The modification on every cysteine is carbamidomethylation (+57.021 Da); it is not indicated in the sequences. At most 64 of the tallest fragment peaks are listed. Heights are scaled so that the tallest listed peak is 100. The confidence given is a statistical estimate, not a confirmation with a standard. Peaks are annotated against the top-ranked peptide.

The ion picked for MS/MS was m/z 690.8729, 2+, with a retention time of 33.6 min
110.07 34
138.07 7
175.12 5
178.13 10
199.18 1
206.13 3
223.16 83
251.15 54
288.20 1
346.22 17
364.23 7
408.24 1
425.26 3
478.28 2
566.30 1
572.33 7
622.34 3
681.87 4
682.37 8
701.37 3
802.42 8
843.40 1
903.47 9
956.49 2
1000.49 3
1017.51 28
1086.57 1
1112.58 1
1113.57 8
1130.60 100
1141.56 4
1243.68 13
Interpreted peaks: 175.12 y1; 288.20 y2; 425.26 y3; 572.33 y4; 701.37 y5; 802.42 y6; 903.47 y7; 1017.51 y8; 1130.60 y9; 1243.68 y10; 622.34 y10^2+; 251.15 b2; 364.23 b3; 478.28 b4; 956.49 b8; 408.24 y3-17; 1000.49 y8-17; 1112.58 y9-18; 1113.57 y9-17; 346.22 b3-18; 223.16 a2; 681.87 precursor-18^2+; 110.07 immonium H
Assignment: HILNTTEFHLR
Probability: 99%
Modifications: none | Molecular formula: C62H97N19O17 | Precursor mass error: +0.2 ppm | Share of listed intensity explained: 92% | Bonds covered: 10 of 10 | From protein: WD repeat-containing protein WRAP73 (WRAP73, Q9P2S5) | Protein positions: 105-115 | Taxon: Homo sapiens

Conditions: Sample origin: Homo sapiens. Digest: trypsin. Fragmentation mode: HCD.